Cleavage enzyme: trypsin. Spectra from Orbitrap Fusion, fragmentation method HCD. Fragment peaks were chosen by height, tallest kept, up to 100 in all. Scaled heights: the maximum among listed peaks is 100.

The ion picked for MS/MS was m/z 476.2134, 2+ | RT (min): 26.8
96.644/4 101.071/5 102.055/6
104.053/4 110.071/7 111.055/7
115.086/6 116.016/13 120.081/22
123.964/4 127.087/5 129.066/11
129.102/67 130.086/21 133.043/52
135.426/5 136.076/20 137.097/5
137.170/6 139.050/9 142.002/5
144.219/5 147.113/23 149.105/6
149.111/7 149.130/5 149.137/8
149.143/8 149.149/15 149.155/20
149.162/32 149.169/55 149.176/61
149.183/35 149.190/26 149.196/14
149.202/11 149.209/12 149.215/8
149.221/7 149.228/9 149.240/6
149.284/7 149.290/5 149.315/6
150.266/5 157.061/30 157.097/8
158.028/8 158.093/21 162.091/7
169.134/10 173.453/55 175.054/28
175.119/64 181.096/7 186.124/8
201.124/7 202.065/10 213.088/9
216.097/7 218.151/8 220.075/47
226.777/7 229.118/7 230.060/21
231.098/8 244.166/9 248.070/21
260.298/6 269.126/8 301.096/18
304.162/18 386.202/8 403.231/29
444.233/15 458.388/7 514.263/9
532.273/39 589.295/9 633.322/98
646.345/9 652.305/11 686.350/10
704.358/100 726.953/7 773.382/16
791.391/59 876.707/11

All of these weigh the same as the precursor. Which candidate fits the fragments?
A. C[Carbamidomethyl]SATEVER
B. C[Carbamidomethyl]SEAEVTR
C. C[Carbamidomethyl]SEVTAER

A - C[Carbamidomethyl]SATEVER. Count of matched b and y ions: 8 for A, 4 for B and 5 for C.

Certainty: confident
Marked peaks:
- Imm-E, 102.055
- a1, 133.043
- y1-NH3, 158.093
- y1, 175.119
- a2, 220.075
- b2-H2O, 230.060
- b2, 248.070
- b3-H2O, 301.096
- y2, 304.162
- y3-NH3, 386.202
- y3, 403.231
- y4-H2O, 514.263
- y4, 532.273
- y5, 633.322
- y6-H2O, 686.350
- y6, 704.358
- y7-H2O, 773.382
- y7, 791.391